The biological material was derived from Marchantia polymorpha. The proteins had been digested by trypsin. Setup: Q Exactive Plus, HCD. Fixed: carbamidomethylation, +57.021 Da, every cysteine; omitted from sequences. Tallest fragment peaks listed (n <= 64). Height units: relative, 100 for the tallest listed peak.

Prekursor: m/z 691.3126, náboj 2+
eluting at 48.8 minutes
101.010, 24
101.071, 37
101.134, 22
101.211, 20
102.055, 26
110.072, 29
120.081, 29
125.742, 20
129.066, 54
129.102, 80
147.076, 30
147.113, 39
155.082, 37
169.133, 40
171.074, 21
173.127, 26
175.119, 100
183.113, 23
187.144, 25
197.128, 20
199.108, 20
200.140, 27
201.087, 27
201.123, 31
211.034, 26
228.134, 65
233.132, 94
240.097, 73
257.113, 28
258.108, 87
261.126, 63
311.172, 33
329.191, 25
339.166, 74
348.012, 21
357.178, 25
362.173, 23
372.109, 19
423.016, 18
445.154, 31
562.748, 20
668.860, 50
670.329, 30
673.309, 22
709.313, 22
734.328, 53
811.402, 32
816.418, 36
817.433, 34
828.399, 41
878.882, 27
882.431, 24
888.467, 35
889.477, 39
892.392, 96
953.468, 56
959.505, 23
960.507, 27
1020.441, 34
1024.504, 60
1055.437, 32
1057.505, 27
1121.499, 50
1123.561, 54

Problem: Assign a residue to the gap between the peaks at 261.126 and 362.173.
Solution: Observed 101.047, residue mass 101.048, matched to threonine (T).

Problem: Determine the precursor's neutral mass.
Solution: Neutral mass: 1380.611 Da; formula: (m/z − 1.00728) × 2.

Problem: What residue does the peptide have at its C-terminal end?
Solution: That is arginine (R).

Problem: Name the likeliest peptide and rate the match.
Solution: M(ox)LTQGTPM(ox)WER
Est. probability: 0.95
Lower-ranked matches: nothing close

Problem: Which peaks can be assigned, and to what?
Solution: Q immonium 101.07 | E immonium 102.06 | y1 175.12 | b2-CH4SO 197.13 | a2 233.13 | b2 261.13 | b3 362.17 | y5-CH4SO 670.33 | y5 734.33 | y7-CH4SO 828.40 | b8 892.39 | y9-CH4SO 1057.51 | y9 1121.50